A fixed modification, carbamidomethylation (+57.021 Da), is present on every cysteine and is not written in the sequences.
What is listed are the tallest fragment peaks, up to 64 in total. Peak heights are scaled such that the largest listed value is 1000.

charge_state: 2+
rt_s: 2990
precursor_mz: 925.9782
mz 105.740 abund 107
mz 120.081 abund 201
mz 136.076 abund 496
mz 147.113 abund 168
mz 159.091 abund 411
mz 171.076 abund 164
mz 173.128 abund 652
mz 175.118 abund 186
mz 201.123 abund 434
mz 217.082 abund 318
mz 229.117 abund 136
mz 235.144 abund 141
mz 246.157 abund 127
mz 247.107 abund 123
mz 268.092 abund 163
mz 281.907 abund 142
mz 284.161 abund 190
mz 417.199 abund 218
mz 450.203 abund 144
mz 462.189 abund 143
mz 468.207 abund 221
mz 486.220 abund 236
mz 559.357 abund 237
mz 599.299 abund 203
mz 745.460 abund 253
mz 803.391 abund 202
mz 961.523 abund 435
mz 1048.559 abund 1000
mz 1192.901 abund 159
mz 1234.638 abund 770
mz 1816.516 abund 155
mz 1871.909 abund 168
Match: SLDTSLWSSESVSLLAR
Assignment confidence: near certain, 99%
Formula: C80H131N21O29
Calculated monoisotopic mass: 1849.9422 Da
Intensity explained: 67%
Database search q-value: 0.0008
Protein: Alpha-2-macroglobulin (LOC106580937, A0ABM3DLD8)
Protein positions: 406-422
Observed mass: 1849.942 Da
Cleavage: one end was not made by the enzyme
Fragment matches:
159.091  imm(W)
173.128  a2
175.118  y1
201.123  b2
217.082  int DT
229.117  int LD
246.157  y2
417.199  b4
486.220  b5-H2O
559.357  y5
599.299  b6-H2O
745.460  y7
803.391  b7
961.523  y9
1048.559  y10
1234.638  y11

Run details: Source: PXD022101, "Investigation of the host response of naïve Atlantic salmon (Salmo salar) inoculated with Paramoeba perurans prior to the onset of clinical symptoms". Origin (species): Salmo salar. Conditions of this sample: material: blood serum. Proteolysis was carried out with trypsin. For these measurements the instrument was Q Exactive and fragmentation was done by HCD.